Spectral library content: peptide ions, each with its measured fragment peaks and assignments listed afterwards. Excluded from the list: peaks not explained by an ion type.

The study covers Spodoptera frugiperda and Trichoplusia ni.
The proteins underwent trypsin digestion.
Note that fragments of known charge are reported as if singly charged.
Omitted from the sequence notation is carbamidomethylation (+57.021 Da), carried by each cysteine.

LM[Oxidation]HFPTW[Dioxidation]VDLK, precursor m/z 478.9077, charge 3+
110.072, 31 "H immonium"
120.081, 100 "F immonium"
129.102, 78 "y(1)-H2O"
130.086, 26 "y(1)-NH3"
147.113, 48 "y(1)"
197.129, 7 "b(2)-CH4SO"
242.187, 10 "y(2)-H2O"
260.197, 54 "y(2)"
334.188, 17 "b(3)-CH4SO"
375.226, 13 "y(3)"
398.185, 19 "b(3)"
417.179, 6 "int. PTW[Dioxidation]"
432.169, 8 "int. M[Oxidation]HF"
433.172, 10 "int. W[Dioxidation]VD"
474.289, 7 "y(4)"
517.260, 13 "a(4)"
545.255, 18 "b(4)"
631.268, 6 "int. PTW[Dioxidation]VD"
675.335, 6 "y(5)-NH3"
692.363, 8 "y(5)"
793.410, 8 "y(6)"
890.464, 9 "y(7)"
Certainty: 0.85

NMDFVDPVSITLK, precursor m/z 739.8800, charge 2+
120.081, 100 "F immonium"
129.102, 70 "y(1)-H2O"
130.086, 46 "y(1)-NH3"
147.113, 82 "y(1)"
218.096, 58 "a(2)"
229.064, 28 "b(2)-NH3"
246.091, 80 "b(2)"
284.159, 18 "int. PVS"
312.155, 13 "int. VDP"
361.117, 59 "b(3)"
361.245, 27 "y(3)"
561.359, 23 "y(5)"
757.482, 86 "y(7)"
872.516, 25 "y(8)"
971.570, 13 "y(9)"
Certainty: 0.99

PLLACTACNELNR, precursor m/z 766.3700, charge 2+
133.043, 1 "C(cam) immonium"
157.133, 2 "int. LA-CO"
158.092, 2 "y(1)-NH3"
175.119, 20 "y(1)"
183.149, 15 "a(2)"
185.128, 2 "int. LA"
211.144, 15 "b(2)"
289.162, 1 "y(2)"
324.228, 5 "b(3)"
395.265, 1 "b(4)"
402.244, 1 "y(3)"
537.289, 100 "b(5)-H2O"
805.363, 2 "y(6)"
876.401, 4 "y(7)"
977.448, 5 "y(8)"
1137.476, 8 "y(9)"
1208.514, 10 "y(10)"
1321.598, 8 "y(11)"
Certainty: 0.99

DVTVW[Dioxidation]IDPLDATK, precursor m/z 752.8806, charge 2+
129.102, 26 "y(1)-H2O"
130.087, 13 "y(1)-NH3"
147.113, 23 "y(1)"
159.092, 6 "W immonium"
173.129, 47 "int. VT-CO"
183.113, 10 "int. VT-H2O"
183.149, 12 "int. PL-CO"
187.108, 93 "a(2)"
201.124, 35 "int. VT"
211.144, 10 "int. PL"
215.103, 46 "b(2)"
229.119, 8 "int. ID"
248.162, 7 "y(2)"
298.140, 53 "b(3)-H2O"
316.151, 23 "b(3)"
319.197, 19 "y(3)"
326.171, 23 "int. IDP"
397.207, 21 "b(4)-H2O"
419.193, 15 "int. TVW[Dioxidation]"
434.225, 16 "y(4)"
447.190, 11 "int. W[Dioxidation]ID"
532.281, 7 "int. TVW[Dioxidation]I"
644.362, 100 "y(6)"
759.390, 27 "y(7)"
872.471, 19 "y(8)"
1090.551, 13 "y(9)"
Certainty: 0.90